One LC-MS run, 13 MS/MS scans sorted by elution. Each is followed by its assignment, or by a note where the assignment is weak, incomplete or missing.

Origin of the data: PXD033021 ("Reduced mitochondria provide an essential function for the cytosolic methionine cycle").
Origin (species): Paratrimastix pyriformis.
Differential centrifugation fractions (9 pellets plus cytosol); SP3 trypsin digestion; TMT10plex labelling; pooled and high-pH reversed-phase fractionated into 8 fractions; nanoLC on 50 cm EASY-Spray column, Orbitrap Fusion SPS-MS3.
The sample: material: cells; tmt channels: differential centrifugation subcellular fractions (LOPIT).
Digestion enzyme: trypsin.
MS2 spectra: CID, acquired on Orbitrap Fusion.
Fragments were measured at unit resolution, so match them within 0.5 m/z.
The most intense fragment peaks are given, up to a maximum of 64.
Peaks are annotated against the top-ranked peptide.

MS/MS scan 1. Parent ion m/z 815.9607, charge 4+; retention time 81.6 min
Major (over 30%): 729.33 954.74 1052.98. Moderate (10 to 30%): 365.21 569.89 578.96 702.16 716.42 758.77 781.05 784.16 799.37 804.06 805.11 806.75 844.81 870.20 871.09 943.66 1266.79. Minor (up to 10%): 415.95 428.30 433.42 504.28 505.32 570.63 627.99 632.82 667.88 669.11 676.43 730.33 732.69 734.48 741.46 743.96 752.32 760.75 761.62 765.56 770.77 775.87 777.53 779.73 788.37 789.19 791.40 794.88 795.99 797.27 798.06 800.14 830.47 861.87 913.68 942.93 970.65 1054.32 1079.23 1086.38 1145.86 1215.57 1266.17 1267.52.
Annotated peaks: y3 = 504.28 | y5 = 729.33 | y5++ = 365.21 | y6 = 830.47 | y10++ = 578.96 | b2 = 428.30 | b13++ = 870.20 | b15++ = 954.74 | b17++ = 1052.98 | b22++ = 1266.17 | y3 iso1 = 505.32 | y5 iso1 = 730.33
Sequence: [TMT6plex]-TPK[TMT6plex]PTTPAAEQ[Deamidated]SAPAPVPASATPQAGK[TMT6plex] picked at isotope +1 (prob. 0.70)
Observed mass: 3259.814 Da (M+1 peak)

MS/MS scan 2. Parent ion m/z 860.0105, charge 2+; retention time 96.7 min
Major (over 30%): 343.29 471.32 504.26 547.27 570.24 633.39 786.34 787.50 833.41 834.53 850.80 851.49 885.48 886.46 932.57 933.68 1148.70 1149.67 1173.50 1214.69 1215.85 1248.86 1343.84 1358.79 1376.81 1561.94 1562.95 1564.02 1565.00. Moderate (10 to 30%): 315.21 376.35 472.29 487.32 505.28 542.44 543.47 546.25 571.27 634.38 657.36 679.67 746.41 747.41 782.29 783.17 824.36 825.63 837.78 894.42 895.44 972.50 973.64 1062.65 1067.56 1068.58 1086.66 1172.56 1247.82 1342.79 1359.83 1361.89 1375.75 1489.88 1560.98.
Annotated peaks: y1 = 376.35 | y2 = 504.26 | y3 = 633.39 | y4 = 746.41 | y5 = 833.41 | y6 = 932.57 | y8 = 1148.70 | y9 = 1247.82 | y10 = 1375.75 | b1 = 343.29 | b2 = 471.32 | b3 = 570.24 | b4 = 657.36 | b5 = 786.34 | b6 = 885.48 | b7 = 972.50 | b9 = 1214.69 | b10 = 1342.79 | y2-NH3 = 487.32 | b8-H2O = 1067.56 | a1 = 315.21 | a3 = 542.44 | precursor-H2O++ = 850.80 | b2 iso1 = 472.29 | y2 iso1 = 505.28 | b3 iso1 = 571.27 | y3 iso1 = 634.38 | y5 iso1 = 834.53
Sequence: [TMT6plex]-IQVSEVSIEQK[TMT6plex] picked at isotope +1 (prob. 0.99)
Intensity explained: 46% | Bond coverage: 10 of 10 | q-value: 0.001 | Protein: Alpha-actinin A (PAPYR_10900, A0ABQ8U4V7) | Observed mass: 1718.006 Da (M+1 peak)

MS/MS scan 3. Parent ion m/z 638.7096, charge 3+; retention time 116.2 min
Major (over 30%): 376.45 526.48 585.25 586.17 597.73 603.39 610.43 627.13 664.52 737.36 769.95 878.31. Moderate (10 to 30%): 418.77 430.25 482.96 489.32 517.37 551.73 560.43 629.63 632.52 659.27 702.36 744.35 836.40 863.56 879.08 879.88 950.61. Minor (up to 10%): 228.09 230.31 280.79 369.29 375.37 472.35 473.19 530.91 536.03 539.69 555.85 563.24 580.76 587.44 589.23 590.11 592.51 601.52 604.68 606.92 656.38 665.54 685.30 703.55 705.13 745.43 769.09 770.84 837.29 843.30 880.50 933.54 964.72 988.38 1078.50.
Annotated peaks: y1 = 376.45 | y2 = 489.32 | y5 = 863.56 | y6 = 950.61 | y7 = 1078.50 | y7++ = 539.69 | y8++ = 589.23 | b2 = 430.25 | b5 = 737.36 | b6 = 836.40 | b6++ = 418.77 | b7 = 964.72 | b7++ = 482.96 | b8++ = 526.48 | b12++ = 769.95 | y2-NH3 = 472.35 | y6-NH3 = 933.54 | y7-H2O++ = 530.91 | b8-H2O++ = 517.37
Sequence: [TMT6plex]-TVPPIVQSC[Carbamidomethyl]VN[Deamidated]LK[TMT6plex] (prob. 0.25); alternatively [TMT6plex]-TVPPIVQ[Deamidated]SC[Carbamidomethyl]VNLK[TMT6plex] (prob. 0.10)
The doubt is over which residue is modified.
Observed mass: 1913.107 Da

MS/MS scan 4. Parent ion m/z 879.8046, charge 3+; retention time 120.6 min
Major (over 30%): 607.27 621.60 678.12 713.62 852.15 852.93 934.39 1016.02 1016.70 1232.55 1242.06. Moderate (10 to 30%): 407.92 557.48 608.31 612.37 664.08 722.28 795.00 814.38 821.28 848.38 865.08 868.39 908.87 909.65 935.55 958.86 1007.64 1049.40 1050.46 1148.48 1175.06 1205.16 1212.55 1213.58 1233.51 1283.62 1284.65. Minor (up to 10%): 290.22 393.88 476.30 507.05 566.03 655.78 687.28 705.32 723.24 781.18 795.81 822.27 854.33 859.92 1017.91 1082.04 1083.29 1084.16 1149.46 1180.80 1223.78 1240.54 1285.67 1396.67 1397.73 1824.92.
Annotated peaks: y2 = 290.22 | y4 = 476.30 | y5 = 607.27 | y6 = 722.28 | y7 = 821.28 | y8 = 934.39 | y9 = 1049.40 | y10 = 1212.55 | y11 = 1283.62 | y12 = 1396.67 | y18++ = 1148.48 | b3++ = 407.92 | b5++ = 507.05 | b6++ = 557.48 | b7++ = 621.60 | b8++ = 678.12 | b9++ = 713.62 | b10++ = 795.00 | b11++ = 852.93 | b12++ = 908.87 | b13++ = 958.86 | b14++ = 1016.02 | b17++ = 1175.06 | b18++ = 1232.55 | y6-NH3 = 705.32 | b7-H2O++ = 612.37 | y5 iso1 = 608.31 | y6 iso1 = 723.24 | y7 iso1 = 822.27 | y9 iso1 = 1050.46 | y10 iso1 = 1213.58 | y11 iso1 = 1284.65 | y12 iso1 = 1397.73
Sequence: [TMT6plex]-INK[TMT6plex]PTTQIAYDLVDMGEN[Deamidated]R (prob. 0.95)
Intensity explained: 67% | Bond coverage: 15 of 18 | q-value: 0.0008 | Protein: Cobalamin synthesis protein P47K (PAPYR_6463, A0ABQ8UME8) | Observed mass: 2636.392 Da

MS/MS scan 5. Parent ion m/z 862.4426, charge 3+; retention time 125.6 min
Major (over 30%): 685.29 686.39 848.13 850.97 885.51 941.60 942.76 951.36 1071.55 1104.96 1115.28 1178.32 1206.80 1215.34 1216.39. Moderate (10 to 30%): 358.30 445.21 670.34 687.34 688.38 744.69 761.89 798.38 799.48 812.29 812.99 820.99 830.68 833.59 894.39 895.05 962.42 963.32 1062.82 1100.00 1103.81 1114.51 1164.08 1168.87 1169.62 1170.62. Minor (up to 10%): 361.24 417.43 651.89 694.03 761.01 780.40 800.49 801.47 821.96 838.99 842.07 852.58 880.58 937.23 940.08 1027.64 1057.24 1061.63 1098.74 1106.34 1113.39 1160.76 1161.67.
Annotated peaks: nothing assigned
Sequence: unknown
Observed mass: 2584.306 Da

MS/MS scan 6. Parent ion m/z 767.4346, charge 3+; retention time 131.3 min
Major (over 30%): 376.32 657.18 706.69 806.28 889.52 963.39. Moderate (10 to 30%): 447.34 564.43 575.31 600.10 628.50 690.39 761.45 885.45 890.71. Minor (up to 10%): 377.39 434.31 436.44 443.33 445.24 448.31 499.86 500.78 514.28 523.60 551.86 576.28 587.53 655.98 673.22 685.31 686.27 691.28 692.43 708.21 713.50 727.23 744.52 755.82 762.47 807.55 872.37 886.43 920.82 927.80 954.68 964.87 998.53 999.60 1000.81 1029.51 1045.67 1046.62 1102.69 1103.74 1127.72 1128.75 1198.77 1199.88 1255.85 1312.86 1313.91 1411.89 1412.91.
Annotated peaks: y1 = 376.32 | y2 = 447.34 | y3 = 575.31 | y4 = 690.39 | y5 = 761.45 | y6 = 889.52 | y8 = 1045.67 | y9 = 1102.69 | y9++ = 551.86 | y10++ = 587.53 | b4 = 685.31 | b6 = 885.45 | b7 = 998.53 | b8 = 1127.72 | b8++ = 564.43 | b9 = 1198.77 | b9++ = 600.10 | b10 = 1255.85 | b10++ = 628.50 | b11 = 1312.86 | b11++ = 657.18 | b12 = 1411.89 | b12++ = 706.69 | b14++ = 806.28 | b17++ = 963.39 | y1 iso1 = 377.39 | y2 iso1 = 448.31 | y3 iso1 = 576.28 | b4 iso1 = 686.27 | y4 iso1 = 691.28 | y5 iso1 = 762.47 | y6 iso1 = 890.71 | y8 iso1 = 1046.62 | y9 iso1 = 1103.74 | b8 iso1 = 1128.75 | b9 iso1 = 1199.88 | b11 iso1 = 1313.91 | b12 iso1 = 1412.91
Sequence: [TMT6plex]-ENVISILQ[Deamidated]AGGVQADQAK[TMT6plex] (prob. 0.80); alternatively [TMT6plex]-EN[Deamidated]VISILQAGGVQADQAK[TMT6plex] (prob. 0.15)
The doubt is over which residue is modified.
Protein: Large subunit ribosomal protein LP2 (PAPYR_6855, A0ABQ8UFR8) | Observed mass: 2299.282 Da

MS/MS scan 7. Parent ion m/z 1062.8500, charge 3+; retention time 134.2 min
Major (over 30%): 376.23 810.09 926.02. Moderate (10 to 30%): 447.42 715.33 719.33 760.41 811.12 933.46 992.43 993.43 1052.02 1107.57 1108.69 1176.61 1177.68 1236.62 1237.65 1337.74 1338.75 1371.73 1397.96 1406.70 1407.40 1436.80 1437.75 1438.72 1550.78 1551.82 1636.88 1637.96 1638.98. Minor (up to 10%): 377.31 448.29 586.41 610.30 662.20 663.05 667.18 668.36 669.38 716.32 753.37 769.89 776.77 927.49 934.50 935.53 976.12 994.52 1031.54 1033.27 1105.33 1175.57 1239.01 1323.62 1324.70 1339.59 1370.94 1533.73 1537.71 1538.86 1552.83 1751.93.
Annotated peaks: y1 = 376.23 | y2 = 447.42 | y3 = 610.30 | y8 = 935.53 | y9 = 992.43 | y10 = 1107.57 | y11 = 1236.62 | y12 = 1337.74 | y12++ = 669.38 | y14 = 1550.78 | b3 = 586.41 | b4 = 715.33 | b6 = 933.46 | b9 = 1176.61 | b10 = 1323.62 | b12 = 1537.71 | b13 = 1636.88 | b16++ = 976.12 | b25++ = 1370.94 | y14-NH3 = 1533.73 | b13-H2O++ = 810.09 | b17-H2O++ = 1031.54 | y13 or b11 = 1436.80 | y1 iso1 = 377.31 | y2 iso1 = 448.29 | b4 iso1 = 716.32 | b6 iso1 = 934.50 | y11 iso1 = 1237.65 | b12 iso1 = 1538.86
Sequence: [TMT6plex]-DQIESMGGEFLTVNVTEDGN[Ammonia-loss]GGGGYAK[TMT6plex] (prob. 0.70)
Observed mass: 3185.528 Da

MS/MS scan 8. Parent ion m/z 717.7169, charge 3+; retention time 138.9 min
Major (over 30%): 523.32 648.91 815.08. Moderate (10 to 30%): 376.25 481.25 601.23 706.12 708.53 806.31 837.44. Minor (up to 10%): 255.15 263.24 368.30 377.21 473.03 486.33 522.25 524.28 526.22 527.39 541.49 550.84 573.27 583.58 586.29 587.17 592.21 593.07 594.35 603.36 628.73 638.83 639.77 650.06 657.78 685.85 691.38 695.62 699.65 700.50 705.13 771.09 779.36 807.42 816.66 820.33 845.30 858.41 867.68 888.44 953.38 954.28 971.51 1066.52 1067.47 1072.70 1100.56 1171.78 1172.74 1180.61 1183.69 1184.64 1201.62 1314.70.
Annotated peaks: y1 = 376.25 | y2 = 523.32 | y3 = 594.35 | y4 = 708.53 | y5 = 837.44 | y8 = 1180.61 | b3 = 573.27 | b6 = 858.41 | b7 = 971.51 | b7++ = 486.33 | b8 = 1100.56 | b8++ = 550.84 | b9 = 1201.62 | b9++ = 601.23 | b10 = 1314.70 | b10++ = 657.78 | b12++ = 779.36 | b13++ = 815.08 | b14++ = 888.44 | y4-NH3 = 691.38 | b7-H2O = 953.38 | b9-H2O++ = 592.21 | b10-H2O++ = 648.91 | b13-H2O++ or b13-NH3++ = 806.31 | y1 iso1 = 377.21 | y2 iso1 = 524.28
Sequence: [TMT6plex]-N[Deamidated]DINGNIETLENAFK[TMT6plex] (prob. 0.45); alternatively [TMT6plex]-NDIN[Deamidated]GNIETLENAFK[TMT6plex] (prob. 0.45); alternatively [TMT6plex]-NDINGN[Deamidated]IETLENAFK[TMT6plex] (prob. 0.10)
The doubt is over which residue is modified.
Protein: Glycolipid transfer protein (PAPYR_5931, A0ABQ8UIY4) | Observed mass: 2150.129 Da

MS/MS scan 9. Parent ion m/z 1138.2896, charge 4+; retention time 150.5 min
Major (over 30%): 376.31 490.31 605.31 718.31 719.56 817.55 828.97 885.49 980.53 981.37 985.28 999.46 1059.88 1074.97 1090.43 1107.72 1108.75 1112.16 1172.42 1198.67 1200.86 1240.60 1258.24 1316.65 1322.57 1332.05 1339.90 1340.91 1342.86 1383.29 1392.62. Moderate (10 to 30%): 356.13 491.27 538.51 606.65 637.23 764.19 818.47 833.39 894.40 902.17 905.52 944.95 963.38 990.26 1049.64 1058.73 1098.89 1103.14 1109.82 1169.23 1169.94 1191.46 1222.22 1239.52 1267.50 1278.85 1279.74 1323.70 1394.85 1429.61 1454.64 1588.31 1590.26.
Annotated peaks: y1 = 376.31 | y2 = 490.31 | y3 = 605.31 | y4 = 718.31 | y5 = 817.55 | y6 = 980.53 | y7 = 1108.75 | y9 = 1278.85 | y18++ = 1107.72 | y19++ = 1172.42 | b3 = 356.13 | b9 = 999.46 | b11 = 1240.60 | b13 = 1454.64 | b21++ = 1169.23 | y5 iso1 = 818.47 | y7 iso1 = 1109.82 | y9 iso1 = 1279.74
Sequence: NQLVSLSEQQLVDC[Carbamidomethyl]ATSYGNEGC[Carbamidomethyl]NGGLM[Oxidation]TEGIQYVIDNK[TMT6plex] (prob. 0.90)
Intensity explained: 32% | Bond coverage: 14 of 38 | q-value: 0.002 | Protein: Cysteine proteinase 3 (PAPYR_4422, A0ABQ8UKC4) | Observed mass: 4549.129 Da

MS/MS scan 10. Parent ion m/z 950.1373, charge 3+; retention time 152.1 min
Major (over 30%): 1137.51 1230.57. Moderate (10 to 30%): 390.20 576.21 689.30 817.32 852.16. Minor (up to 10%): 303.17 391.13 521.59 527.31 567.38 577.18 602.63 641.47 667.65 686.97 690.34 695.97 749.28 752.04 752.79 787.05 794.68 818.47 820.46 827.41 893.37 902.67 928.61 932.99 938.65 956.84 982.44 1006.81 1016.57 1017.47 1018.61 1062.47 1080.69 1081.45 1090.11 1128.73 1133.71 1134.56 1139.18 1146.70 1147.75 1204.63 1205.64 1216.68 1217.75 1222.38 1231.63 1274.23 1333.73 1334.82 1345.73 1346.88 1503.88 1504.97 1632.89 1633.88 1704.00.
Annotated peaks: y2 = 303.17 | y3 = 390.20 | y4 = 576.21 | y5 = 689.30 | y6 = 817.32 | y8 = 1017.47 | y10 = 1216.68 | y11 = 1345.73 | b3 = 527.31 | b4 = 641.47 | b6 = 902.67 | b7 = 1062.47 | b8 = 1133.71 | b9 = 1204.63 | b10 = 1333.73 | b11++ = 695.97 | b12 = 1503.88 | b12++ = 752.79 | b13 = 1632.89 | b14 = 1704.00 | b14++ = 852.16 | b17++ = 1016.57 | b18++ = 1080.69 | b19++ = 1137.51 | b20++ = 1230.57 | y3 iso1 = 391.13 | y4 iso1 = 577.18 | y5 iso1 = 690.34 | y6 iso1 = 818.47 | y8 iso1 = 1018.61 | b8 iso1 = 1134.56 | b9 iso1 = 1205.64 | y10 iso1 = 1217.75 | b10 iso1 = 1334.82 | y11 iso1 = 1346.88 | b12 iso1 = 1504.97 | b13 iso1 = 1633.88
Sequence: [TMT6plex]-LALNTC[Carbamidomethyl]C[Carbamidomethyl]AAEGLQ[Deamidated]AQAEQLWSQR (prob. 0.55); alternatively [TMT6plex]-LALNTC[Carbamidomethyl]C[Carbamidomethyl]AAEGLQAQ[Deamidated]AEQLWSQR (prob. 0.40)
The doubt is over which residue is modified.
Protein: Narbonolide/10-deoxymethynolide synthase PikA1 (PAPYR_8948, A0ABQ8U9J5) | Observed mass: 2847.390 Da

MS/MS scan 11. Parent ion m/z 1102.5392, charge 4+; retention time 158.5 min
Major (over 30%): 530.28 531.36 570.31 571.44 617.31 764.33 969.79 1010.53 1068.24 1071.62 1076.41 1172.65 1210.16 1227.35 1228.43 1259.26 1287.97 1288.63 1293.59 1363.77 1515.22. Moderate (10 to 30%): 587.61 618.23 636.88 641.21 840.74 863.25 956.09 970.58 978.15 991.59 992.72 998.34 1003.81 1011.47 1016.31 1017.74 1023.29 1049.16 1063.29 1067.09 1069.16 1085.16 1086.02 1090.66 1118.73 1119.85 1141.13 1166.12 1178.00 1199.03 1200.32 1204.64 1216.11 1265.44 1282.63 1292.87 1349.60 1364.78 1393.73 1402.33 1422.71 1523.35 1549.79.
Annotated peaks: y3 = 530.28 | y4 = 617.31 | y5 = 764.33 | y18++ = 1068.24 | y21++ = 1227.35 | y22++ = 1292.87 | y23++ = 1349.60 | y27++ = 1515.22 | b3 = 570.31 | y19++ or y9 = 1118.73 | y31+++ or y20++ = 1199.03 | y3 iso1 = 531.36 | y4 iso1 = 618.23
Sequence: [TMT6plex]-QLVAN[Deamidated]GC[Carbamidomethyl]M[Oxidation]C[Carbamidomethyl]VGEGSNMGC[Carbamidomethyl]TPEAIEVLQHAGLLFSPGK[TMT6plex] (prob. 0.35); alternatively [TMT6plex]-QLVAN[Deamidated]GC[Carbamidomethyl]MC[Carbamidomethyl]VGEGSNM[Oxidation]GC[Carbamidomethyl]TPEAIEVLQHAGLLFSPGK[TMT6plex] (prob. 0.30)
The doubt is over which residue is modified.
Observed mass: 4406.128 Da

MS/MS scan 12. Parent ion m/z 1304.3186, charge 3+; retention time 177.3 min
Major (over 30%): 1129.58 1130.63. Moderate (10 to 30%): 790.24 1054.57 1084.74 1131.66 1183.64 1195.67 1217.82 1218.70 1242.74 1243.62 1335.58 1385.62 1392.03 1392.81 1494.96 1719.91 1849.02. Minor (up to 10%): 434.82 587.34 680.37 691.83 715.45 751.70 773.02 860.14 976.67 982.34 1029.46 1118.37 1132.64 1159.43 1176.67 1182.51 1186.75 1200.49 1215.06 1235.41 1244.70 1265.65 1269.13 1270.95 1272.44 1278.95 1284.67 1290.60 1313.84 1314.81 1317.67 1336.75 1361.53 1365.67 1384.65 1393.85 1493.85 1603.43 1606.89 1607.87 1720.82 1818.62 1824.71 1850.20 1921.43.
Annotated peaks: y6 = 790.24 | y9 = 1129.58 | y10 = 1242.74 | y11 = 1313.84 | y12 = 1384.65 | b4 = 587.34 | b5 = 715.45 | b8 = 1054.57 | b9 = 1217.82 | b11 = 1493.85 | b12 = 1606.89 | b13 = 1719.91 | b14 = 1849.02 | b18++ = 1118.37 | b19++ = 1182.51 | b22++ = 1335.58 | b23++ = 1392.03 | b21-H2O++ = 1290.60 | y10 iso1 = 1243.62 | y11 iso1 = 1314.81 | b13 iso1 = 1720.82 | b14 iso1 = 1850.20
Sequence: [TMT6plex]-GTAQQPEIYFQ[Deamidated]LLEASNNEYAALPEIVQEQMR (prob. 0.60); alternatively [TMT6plex]-GTAQQ[Deamidated]PEIYFQLLEASNNEYAALPEIVQEQMR (prob. 0.05)
The doubt is over which residue is modified.
Observed mass: 3909.934 Da

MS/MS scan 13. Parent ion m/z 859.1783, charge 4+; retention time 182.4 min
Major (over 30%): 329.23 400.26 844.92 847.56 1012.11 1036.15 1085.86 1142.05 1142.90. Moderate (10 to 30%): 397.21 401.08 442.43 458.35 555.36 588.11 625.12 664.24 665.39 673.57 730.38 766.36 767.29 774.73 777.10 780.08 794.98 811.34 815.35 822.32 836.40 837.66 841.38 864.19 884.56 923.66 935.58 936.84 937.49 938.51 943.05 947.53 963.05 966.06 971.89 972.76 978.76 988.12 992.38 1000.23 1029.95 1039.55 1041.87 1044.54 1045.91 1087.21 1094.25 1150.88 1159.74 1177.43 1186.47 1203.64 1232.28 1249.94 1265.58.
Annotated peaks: y3 = 329.23 | y9 = 935.58 | y10 = 992.38 | y22++ = 1044.54 | y23++ = 1094.25 | b6 = 884.56 | b19++ = 1085.86 | b20++ = 1142.05 | b23++ = 1249.94 | y4 or b2 = 400.26
Sequence: [TMT6plex]-AVPQC[Carbamidomethyl]VSDC[Carbamidomethyl]VDAGVQGAIILSAGFAEMGAPGR picked at isotope +1 (prob. 0.85)
Intensity explained: 26% | Bond coverage: 8 of 31 | Protein: Acetyl-CoA synthetase (PAPYR_1269, A0ABQ8UX06) | Observed mass: 3432.684 Da (M+1 peak)